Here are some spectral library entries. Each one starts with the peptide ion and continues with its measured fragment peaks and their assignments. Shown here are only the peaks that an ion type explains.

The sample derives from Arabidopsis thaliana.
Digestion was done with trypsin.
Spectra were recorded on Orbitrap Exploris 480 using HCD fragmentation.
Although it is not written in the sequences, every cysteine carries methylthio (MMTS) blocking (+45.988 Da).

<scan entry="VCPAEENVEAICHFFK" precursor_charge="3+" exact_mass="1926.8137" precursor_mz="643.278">
<mzs>120.0812 129.1028 130.0865 141.1028 147.1135 169.0980 173.0927 201.0879 221.0786 244.0934 249.0737 259.0927 285.1363 287.0650 294.1831 298.1408 355.1267 364.1592 373.1369 420.6997 427.1821 434.1339 441.2520 471.1855 511.7343 541.2266 560.5928 560.9285 578.3115 640.2956 727.3070 840.3878 911.4296 1022.4664 1040.4742 1139.5446 1236.5676 1253.5822 1382.6235 1582.7136</mzs>
<intensities>202 151 79 335 143 338 66 84 1000 54 239 48 58 76 125 359 108 51 86 86 253 120 159 51 60 383 50 77 175 204 413 447 430 105 463 118 48 162 76 76</intensities>
<ion>"imm(F)" "y1-H2O" "y1-NH3" "int PA-CO" "y1" "int PA" "int AE-CO" "int AE" "a2" "int EN" "b2" "int EE" "int HF" "int CH" "y2" "int PAE" "int EEN-H2O" "y5²⁺" "int EEN" "y6²⁺" "int PAEE" "int CHF" "y3" "int AICH" "y8-H2O²⁺" "int PAEEN" "y14³⁺" "y14³⁺ isotope" "y4" "int PAEENV" "y5" "y6" "y7" "y8-H2O" "y8" "y9" "y10-NH3" "y10" "y11" "y13"</ion>
</scan>
Probability: 99%

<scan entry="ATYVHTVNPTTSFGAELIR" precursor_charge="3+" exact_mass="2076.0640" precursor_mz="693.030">
<mzs>120.0812 136.0761 145.0978 173.0930 173.1294 175.1196 201.1241 207.1139 235.1091 239.1148 318.1454 336.1562 530.3311 572.2838 584.2960 601.3685 658.3903 673.3311 754.3919 772.4022 805.4582 868.4355 886.4443 892.4913 993.5386 1066.5411 1094.5947</mzs>
<intensities>820 385 174 111 104 299 76 70 109 124 185 69 104 87 67 137 1000 93 97 200 408 80 625 629 770 71 72</intensities>
<ion>"imm(F)" "imm(Y)" "a2" "b2" "int TV-CO" "y1" "int TV" "int SF-CO" "int SF" "int HT" "b3-H2O" "b3" "y4" "b5" "b11-H2O²⁺" "y5" "y6" "b6" "b7-H2O" "b7" "y7" "b8-H2O" "b8" "y8" "y9" "b10-H2O" "y10"</ion>
</scan>
Probability: 99%

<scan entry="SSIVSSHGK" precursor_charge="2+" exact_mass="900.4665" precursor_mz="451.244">
<mzs>129.1026 130.0867 147.0766 147.1134 173.1292 175.0720 185.1660 201.1238 204.1350 213.1600 225.1005 270.1459 288.1559 312.1320 341.1935 411.2005 428.2262 515.2587 596.3168 614.3270 727.4097</mzs>
<intensities>301 141 285 152 147 193 157 91 121 71 65 398 113 72 162 94 129 700 92 1000 311</intensities>
<ion>"y1-H2O" "y1-NH3" "a2" "y1" "int SI-CO" "b2" "int IV-CO" "int SI" "y2" "int IV" "int SH" "b3-H2O" "b3" "int SSH" "y3" "y4-NH3" "y4" "y5" "y6-H2O" "y6" "y7"</ion>
</scan>
Probability: 90%